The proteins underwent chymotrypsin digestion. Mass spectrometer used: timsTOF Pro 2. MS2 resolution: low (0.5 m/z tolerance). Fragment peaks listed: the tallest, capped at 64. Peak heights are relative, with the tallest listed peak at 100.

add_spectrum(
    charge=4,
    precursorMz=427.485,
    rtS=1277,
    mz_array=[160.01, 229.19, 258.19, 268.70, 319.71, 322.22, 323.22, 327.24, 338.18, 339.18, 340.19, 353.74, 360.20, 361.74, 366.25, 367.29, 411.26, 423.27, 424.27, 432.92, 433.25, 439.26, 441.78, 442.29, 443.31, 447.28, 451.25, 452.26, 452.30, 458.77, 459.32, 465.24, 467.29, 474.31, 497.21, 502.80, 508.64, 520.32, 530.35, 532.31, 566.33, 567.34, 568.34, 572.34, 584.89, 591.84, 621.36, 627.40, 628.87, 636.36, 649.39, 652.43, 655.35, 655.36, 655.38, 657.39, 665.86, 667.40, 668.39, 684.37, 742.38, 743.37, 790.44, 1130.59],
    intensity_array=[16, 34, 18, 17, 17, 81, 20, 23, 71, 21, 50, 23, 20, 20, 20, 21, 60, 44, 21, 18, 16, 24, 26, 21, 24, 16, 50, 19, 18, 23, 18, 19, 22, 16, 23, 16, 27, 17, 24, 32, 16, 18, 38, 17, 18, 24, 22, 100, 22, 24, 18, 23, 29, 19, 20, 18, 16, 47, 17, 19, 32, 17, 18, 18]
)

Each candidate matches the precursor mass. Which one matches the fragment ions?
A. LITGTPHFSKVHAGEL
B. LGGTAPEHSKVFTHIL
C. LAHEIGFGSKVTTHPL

The peptide is LAHEIGFGSKVTTHPL (C).

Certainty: firm, 99%
Marked peaks: 229.19 [y2]; 322.22 [b3]; 366.25 [y3]; 441.78 [y8^2+]; 451.25 [b4]; 452.26 [b4 13C]; 467.29 [y4]; 508.64 [y14^3+]; 532.31 [y15^3+]; 568.34 [y5]; 572.34 [y11^2+]; 621.36 [b6]; 628.87 [y12^2+]; 649.39 [y6-H2O]; 667.40 [y6]; 668.39 [y6 13C]